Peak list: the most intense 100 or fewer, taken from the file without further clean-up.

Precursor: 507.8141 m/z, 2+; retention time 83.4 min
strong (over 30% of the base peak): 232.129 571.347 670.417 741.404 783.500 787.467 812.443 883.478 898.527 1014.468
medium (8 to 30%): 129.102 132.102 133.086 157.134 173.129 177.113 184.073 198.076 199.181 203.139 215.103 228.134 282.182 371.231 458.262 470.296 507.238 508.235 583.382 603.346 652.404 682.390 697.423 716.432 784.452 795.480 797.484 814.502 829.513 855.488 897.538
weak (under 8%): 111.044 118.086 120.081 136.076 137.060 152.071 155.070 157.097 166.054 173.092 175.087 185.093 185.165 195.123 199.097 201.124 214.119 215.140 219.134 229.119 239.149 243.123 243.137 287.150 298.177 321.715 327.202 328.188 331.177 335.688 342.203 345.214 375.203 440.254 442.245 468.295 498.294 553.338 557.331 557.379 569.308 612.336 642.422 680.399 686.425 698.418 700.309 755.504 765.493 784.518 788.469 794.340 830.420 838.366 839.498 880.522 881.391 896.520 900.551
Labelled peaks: 670.417 -> b6, 783.500 -> b7, 232.129 -> y2, 571.347 -> b5, 173.129 -> a2, 215.103 -> y2-17, 458.262 -> b4, 470.296 -> internal KEIV, 897.538 -> b8, 371.231 -> internal LKE, 814.502 -> y7, 652.404 -> b6-18, 797.484 -> y7-17, 118.086 -> y1, 327.202 -> y3-18, 642.422 -> a6, 765.493 -> b7-18, 755.504 -> a7, 342.203 -> internal EIV, 201.124 -> b2, 214.119 -> y2-18, 553.338 -> b5-18, 345.214 -> y3, 880.522 -> b8-17, 440.254 -> b4-18, 328.188 -> y3-17
ID: SLKEIVINV
Assignment confidence: 0.99
Modifications: none
Chemical formula: C46H83N11O14
Precursor error: +1.5 ppm
Share of listed intensity explained: 31%
Bonds covered: 6 of 8
Observed mass: 1013.614 Da

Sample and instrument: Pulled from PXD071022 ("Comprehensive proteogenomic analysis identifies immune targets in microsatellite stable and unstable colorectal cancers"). Sampled organism(s): Homo sapiens. Conditions of this sample: material: primary tumor tissue (colon); clinical group: colorectal adenocarcinoma; extract: HLA class I peptides (W6/32 immunoprecipitation). These peptides were analyzed without prior protease digestion. Instrument used: Orbitrap Ascend.